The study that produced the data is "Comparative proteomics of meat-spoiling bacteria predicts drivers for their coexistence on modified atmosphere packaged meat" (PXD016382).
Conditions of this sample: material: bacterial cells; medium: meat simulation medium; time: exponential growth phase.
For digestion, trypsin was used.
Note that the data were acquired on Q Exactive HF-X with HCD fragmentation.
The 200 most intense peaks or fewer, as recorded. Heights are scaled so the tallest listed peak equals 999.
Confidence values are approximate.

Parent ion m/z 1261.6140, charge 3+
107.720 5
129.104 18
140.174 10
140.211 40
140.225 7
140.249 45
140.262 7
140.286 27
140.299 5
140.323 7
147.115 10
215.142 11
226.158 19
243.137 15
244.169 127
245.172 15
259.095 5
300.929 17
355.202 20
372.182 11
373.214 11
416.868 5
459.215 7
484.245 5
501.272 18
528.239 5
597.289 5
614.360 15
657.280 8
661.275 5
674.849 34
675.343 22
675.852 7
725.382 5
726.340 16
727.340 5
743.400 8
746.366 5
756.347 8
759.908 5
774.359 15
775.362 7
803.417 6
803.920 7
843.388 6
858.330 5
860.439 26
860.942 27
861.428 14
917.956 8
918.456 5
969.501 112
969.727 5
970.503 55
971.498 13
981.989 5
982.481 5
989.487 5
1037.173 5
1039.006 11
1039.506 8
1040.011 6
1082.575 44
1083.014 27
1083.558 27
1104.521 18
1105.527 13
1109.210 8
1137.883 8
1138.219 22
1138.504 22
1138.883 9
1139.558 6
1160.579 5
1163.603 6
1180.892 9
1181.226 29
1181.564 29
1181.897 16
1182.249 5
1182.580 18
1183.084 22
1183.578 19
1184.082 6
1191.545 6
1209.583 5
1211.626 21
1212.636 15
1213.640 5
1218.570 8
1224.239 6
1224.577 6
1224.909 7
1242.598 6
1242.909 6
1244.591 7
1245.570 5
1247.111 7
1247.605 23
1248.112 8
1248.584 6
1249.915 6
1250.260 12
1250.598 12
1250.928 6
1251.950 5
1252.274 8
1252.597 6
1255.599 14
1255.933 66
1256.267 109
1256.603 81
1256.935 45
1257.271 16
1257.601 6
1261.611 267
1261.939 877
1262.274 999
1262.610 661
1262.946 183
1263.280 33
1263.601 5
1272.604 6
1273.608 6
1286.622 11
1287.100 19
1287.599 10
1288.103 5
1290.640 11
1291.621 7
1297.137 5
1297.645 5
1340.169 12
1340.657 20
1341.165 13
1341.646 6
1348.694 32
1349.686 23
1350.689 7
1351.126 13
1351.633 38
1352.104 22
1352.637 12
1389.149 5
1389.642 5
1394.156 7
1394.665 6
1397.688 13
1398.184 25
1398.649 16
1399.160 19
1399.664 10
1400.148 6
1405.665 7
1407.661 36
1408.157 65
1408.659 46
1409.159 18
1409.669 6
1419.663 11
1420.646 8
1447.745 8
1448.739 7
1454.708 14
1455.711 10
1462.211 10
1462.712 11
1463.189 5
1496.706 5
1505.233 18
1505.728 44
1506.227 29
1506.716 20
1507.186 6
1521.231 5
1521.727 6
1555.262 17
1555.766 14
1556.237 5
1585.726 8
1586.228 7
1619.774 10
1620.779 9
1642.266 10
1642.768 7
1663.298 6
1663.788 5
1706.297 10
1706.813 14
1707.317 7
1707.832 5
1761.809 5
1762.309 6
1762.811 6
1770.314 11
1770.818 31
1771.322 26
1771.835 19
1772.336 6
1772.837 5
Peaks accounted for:
m/z 147.115: y1 +K
m/z 244.169: y2 +P
m/z 373.214: y3 +E
m/z 501.272: y4 +Q
m/z 614.360: y5 +I
m/z 743.400: y6 +E
m/z 969.501: y8 +PE
m/z 1082.575: y9 +I
m/z 1211.626: y10 +E
m/z 1348.694: y11 +H
m/z 674.849: y11(2+)
m/z 1447.745: y12 +V
m/z 759.908: y13(2+) +A
m/z 803.417: y14(2+) +S
m/z 860.439: y15(2+) +N
m/z 917.956: y16(2+) +D
m/z 981.989: y17(2+) +Q
m/z 1039.006: y18(2+) +N
m/z 1247.111: y22(2+)
m/z 1340.169: y24(2+) +SV
m/z 1397.688: y25(2+) +D
m/z 1505.233: y27(2+) +SK
m/z 1706.297: y31(2+)
m/z 1137.883: y31(3+)
m/z 1770.818: y32(2+) +E
m/z 1180.892: y32(3+)
m/z 243.137: b2 +IE
m/z 372.182: b3 +E
m/z 459.215: b4 +S
m/z 774.359: b7 +SEV
m/z 989.487: b9 +SK
m/z 1104.521: b10 +D
m/z 1191.545: b11 +S
m/z 1290.640: b12 +V
m/z 1419.663: b13 +E
m/z 1619.774: b15 +SL
m/z 1286.622: b24(2+)
m/z 1351.126: b25(2+) +E
m/z 1407.661: b26(2+) +I
m/z 1770.314: b32(2+)
m/z 129.104: y1-18
m/z 226.158: y2-18
m/z 355.202: y3-18
m/z 484.245: y4-17
m/z 725.382: y6-18
m/z 1389.149: y25-17(2+)
m/z 1496.706: y27-17(2+)
m/z 528.239: b5-18
m/z 657.280: b6-18
m/z 756.347: b7-18
m/z 843.388: b8-18
m/z 1272.604: b12-18
m/z 1398.649: b26-18(2+)
m/z 1761.809: b32-17(2+)
m/z 215.142: a2
m/z 746.366: a7
m/z 1255.599: p-18(3+)
m/z 1255.933: p-17(3+)
m/z 1261.611: p(3+)
m/z 259.095: internal EE
m/z 726.340: internal PEEIQE
m/z 245.172: y2 isotope
m/z 727.340: internal PEEIQE isotope
m/z 775.362: b7 isotope
m/z 803.920: y14(2+) isotope
m/z 860.942: y15(2+) isotope
m/z 918.456: y16(2+) isotope
m/z 970.503: y8 isotope
m/z 971.498: y8 2nd isotope
m/z 1039.506: y18(2+) isotope
m/z 1040.011: y18(2+) 2nd isotope
m/z 1105.527: b10 isotope
m/z 1138.219: y31(3+) isotope
m/z 1181.226: y32(3+) isotope
m/z 1181.564: y32(3+) 2nd isotope
m/z 1181.897: y32(3+) 3rd isotope
m/z 1212.636: y10 isotope
m/z 1213.640: y10 2nd isotope
m/z 1256.267: p-17(3+) isotope
m/z 1256.603: p-17(3+) 2nd isotope
m/z 1256.935: p-17(3+) 3rd isotope
m/z 1261.939: p(3+) isotope
m/z 1262.274: p(3+) 2nd isotope
m/z 1262.610: p(3+) 3rd isotope
m/z 1273.608: b12-18 isotope
m/z 1349.686: y11 isotope
m/z 1350.689: y11 2nd isotope
m/z 1351.633: b25(2+) isotope
m/z 1389.642: y25-17(2+) isotope
m/z 1398.184: y25(2+) isotope
m/z 1399.160: b26-18(2+) isotope
m/z 1399.664: b26-18(2+) 2nd isotope
m/z 1408.157: b26(2+) isotope
m/z 1408.659: b26(2+) 2nd isotope
m/z 1409.159: b26(2+) 3rd isotope
m/z 1448.739: y12 isotope
m/z 1505.728: y27(2+) isotope
m/z 1506.227: y27(2+) 2nd isotope
m/z 1506.716: y27(2+) 3rd isotope
m/z 1620.779: b15 isotope
m/z 1706.813: y31(2+) isotope
m/z 1707.317: y31(2+) 2nd isotope
m/z 1707.832: y31(2+) 3rd isotope
m/z 1762.309: b32-17(2+) isotope
m/z 1762.811: b32-17(2+) 2nd isotope
m/z 1771.322: y32(2+) isotope
m/z 1771.835: y32(2+) 2nd isotope
m/z 1772.336: y32(2+) 3rd isotope
Peptide: IEESSEVSKDSVESLSNQDNSAVHEIPEEIQEPK [0.99]
Elemental formula: C157H252N42O66
Calculated monoisotopic mass: 3781.7654 Da
Backbone bonds with an ion: 27 of 33
Protein match: Signal recognition particle receptor FtsY (ftsY, A0A9Q3T0A0)
Protein positions: 12-45
Protein's organism: Leuconostoc gasicomitatum
Precursor neutral mass: 3781.820 Da